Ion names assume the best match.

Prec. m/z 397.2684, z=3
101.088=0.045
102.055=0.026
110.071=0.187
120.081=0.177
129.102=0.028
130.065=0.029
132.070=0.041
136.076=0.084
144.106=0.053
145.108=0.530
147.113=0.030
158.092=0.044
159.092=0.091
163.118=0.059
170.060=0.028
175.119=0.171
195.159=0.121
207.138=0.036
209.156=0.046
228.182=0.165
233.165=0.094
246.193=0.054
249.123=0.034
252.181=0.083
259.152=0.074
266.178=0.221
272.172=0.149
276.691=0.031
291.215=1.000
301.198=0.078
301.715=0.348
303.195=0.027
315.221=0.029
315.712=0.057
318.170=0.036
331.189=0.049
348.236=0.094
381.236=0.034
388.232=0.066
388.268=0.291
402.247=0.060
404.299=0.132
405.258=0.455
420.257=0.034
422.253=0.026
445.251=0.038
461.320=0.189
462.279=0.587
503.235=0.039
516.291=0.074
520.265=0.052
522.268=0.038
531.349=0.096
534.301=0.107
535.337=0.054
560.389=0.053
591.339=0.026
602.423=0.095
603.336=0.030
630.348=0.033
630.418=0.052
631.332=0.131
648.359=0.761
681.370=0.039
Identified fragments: y1 +K[iTRAQ4plex] (291.215) | y2 +I (404.299) | y3 +G (461.320) | y4 +V (560.389) | b1(2+) +[iTRAQ4plex]-K[iTRAQ4plex] (209.156) | b3 +GG (531.349) | b3(2+) (266.178) | b4 +V (630.418) | b4(2+) (315.712) | a4 (602.423) | intact tag (145.108)
Suggested sequence: [iTRAQ4plex]-K[iTRAQ4plex]GGVVGIK[iTRAQ4plex] - high
PTMs: an iTRAQ 4-plex tag on the N-terminus, an iTRAQ 4-plex tag on K1 and an iTRAQ 4-plex tag on K8
Matched intensity: 31%
Backbone bonds with an ion: 6 of 7
Cleavage: one end was not made by the enzyme
Stretches of unproven order: none

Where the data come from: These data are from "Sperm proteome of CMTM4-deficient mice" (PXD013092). Sample: Mus musculus. Sample details: material: sperm; itraq mix: Cmtm4 knockout and wild type. Proteolytic enzyme: trypsin. Mass spectrometer used: Q Exactive.